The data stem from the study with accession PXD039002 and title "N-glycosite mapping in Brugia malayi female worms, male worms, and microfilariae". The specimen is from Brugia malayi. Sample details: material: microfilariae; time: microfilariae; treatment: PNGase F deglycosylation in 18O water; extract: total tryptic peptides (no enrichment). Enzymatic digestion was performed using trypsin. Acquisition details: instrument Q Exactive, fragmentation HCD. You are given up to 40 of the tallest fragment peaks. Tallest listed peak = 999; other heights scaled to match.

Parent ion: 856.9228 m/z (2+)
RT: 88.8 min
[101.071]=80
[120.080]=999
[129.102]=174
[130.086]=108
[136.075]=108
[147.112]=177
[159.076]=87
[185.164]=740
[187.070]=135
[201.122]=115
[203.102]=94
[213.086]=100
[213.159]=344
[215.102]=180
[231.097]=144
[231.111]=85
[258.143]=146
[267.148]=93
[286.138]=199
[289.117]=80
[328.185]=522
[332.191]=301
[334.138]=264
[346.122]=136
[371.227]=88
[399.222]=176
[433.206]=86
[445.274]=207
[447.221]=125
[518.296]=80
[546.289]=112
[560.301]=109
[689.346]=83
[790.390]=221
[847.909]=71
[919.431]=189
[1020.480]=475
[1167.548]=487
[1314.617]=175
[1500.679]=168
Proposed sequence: IVDAFFTETEDLGQK - very high, 99%
Monoisotopic mass: 1711.8305 Da | Backbone bonds with an ion: 12 of 14 | Precursor neutral mass: 1711.831 Da | Stretches of unproven order: I1-V2, G13-Q14
Explained peaks:
imm. Q: 101.071
imm. F: 120.080
y1-H2O: 129.102
y1-NH3: 130.086
y1: 147.112
int(DA-CO): 159.076
a2: 185.164
int(DA): 187.070
int(TE-CO): 203.102
int(TE-H2O): 213.086
b2: 213.159
int(VD): 215.102
int(TE): 231.097
y2-NH3: 258.143
int(VDA): 286.138
b3: 328.185
y3: 332.191
int(DAF): 334.138
int(TED): 346.122
a4: 371.227
b4: 399.222
int(VDAF): 433.206
y4: 445.274
a5: 518.296
b5: 546.289
y5: 560.301
y6: 689.346
y7: 790.390
p-H2O++: 847.909
y8: 919.431
y9: 1020.480
y10: 1167.548
y11: 1314.617
y13: 1500.679